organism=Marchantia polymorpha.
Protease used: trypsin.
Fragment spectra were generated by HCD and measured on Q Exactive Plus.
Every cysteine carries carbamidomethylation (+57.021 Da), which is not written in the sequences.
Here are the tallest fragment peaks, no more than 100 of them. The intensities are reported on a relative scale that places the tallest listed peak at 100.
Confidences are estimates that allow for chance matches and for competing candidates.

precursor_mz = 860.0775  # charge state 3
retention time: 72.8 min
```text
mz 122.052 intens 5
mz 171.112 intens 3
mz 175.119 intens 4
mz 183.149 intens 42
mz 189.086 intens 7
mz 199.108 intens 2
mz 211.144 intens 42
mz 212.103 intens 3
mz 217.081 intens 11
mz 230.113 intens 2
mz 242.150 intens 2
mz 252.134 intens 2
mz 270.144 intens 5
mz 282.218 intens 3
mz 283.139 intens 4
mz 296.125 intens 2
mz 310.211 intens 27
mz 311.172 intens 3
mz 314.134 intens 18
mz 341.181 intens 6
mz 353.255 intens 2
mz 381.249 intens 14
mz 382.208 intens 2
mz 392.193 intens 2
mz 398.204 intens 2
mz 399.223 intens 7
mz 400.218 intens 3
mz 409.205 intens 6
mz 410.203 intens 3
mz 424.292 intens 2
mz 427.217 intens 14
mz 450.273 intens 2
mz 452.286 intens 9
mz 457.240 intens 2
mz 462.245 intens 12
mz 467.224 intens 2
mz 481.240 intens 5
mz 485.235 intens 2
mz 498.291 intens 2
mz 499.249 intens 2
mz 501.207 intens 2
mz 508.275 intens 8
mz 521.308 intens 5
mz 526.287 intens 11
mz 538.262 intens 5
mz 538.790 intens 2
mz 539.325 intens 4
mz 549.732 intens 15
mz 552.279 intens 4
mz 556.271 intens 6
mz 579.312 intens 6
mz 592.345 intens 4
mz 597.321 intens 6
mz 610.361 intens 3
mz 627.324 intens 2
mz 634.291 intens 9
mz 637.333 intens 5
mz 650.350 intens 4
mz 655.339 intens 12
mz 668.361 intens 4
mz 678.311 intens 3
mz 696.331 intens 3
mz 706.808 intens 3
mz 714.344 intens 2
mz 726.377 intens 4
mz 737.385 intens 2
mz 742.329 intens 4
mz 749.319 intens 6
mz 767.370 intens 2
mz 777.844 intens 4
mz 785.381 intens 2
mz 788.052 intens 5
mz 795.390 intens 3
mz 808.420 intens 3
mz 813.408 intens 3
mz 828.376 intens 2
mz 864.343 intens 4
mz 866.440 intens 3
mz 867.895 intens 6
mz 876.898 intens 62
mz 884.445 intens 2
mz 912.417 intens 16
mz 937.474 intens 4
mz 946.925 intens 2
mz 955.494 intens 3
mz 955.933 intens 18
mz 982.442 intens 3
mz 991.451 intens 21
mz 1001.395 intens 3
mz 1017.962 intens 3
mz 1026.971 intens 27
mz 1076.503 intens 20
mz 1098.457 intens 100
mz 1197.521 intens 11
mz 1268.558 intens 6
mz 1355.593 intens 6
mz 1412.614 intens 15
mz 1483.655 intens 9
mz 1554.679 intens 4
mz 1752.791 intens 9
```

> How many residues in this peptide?
The peptide has 26 residues.

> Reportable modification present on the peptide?
None to report.

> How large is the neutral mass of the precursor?
The value is 2577.211 Da, the product of (m/z − 1.00728) and 3.

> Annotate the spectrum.
175.12	y1
462.25	y3
634.29	y5
749.32	y6
864.34	y7
1001.40	y8
501.21	y8++
1098.46	y9
549.73	y9++
1197.52	y10
1268.56	y11
1355.59	y12
1412.61	y13
706.81	y13++
1483.66	y14
742.33	y14++
1554.68	y15
777.84	y15++
828.38	y16++
1752.79	y17
876.90	y17++
912.42	y18++
955.93	y19++
991.45	y20++
1026.97	y21++
1076.50	y22++
788.05	y24+++
217.08	b2
314.13	b3
427.22	b4
526.29	b5
597.32	b6
668.36	b7
867.90	y17-H2O++
946.93	y19-H2O++
982.44	y20-H2O++
1017.96	y21-H2O++
296.13	b3-H2O
409.21	b4-H2O
508.28	b5-H2O
579.31	b6-H2O
650.35	b7-H2O
737.39	b8-H2O
808.42	b9-H2O
189.09	a2
399.22	a4
498.29	a5
171.11	int VA
183.15	int PI-CO
199.11	int PT
211.14	int PI
212.10	int AAS-H2O
230.11	int AAS
242.15	int VAA
252.13	int APT-H2O
270.14	int APT
310.21	int PIV
341.18	int APTA
381.25	int PIVA
398.20	int PTAAG
452.29	int PIVAA
485.24	int PTAAGS

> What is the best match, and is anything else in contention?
{"SEPIVAASAPTAAGSAVPHDDGDTWR": "high"}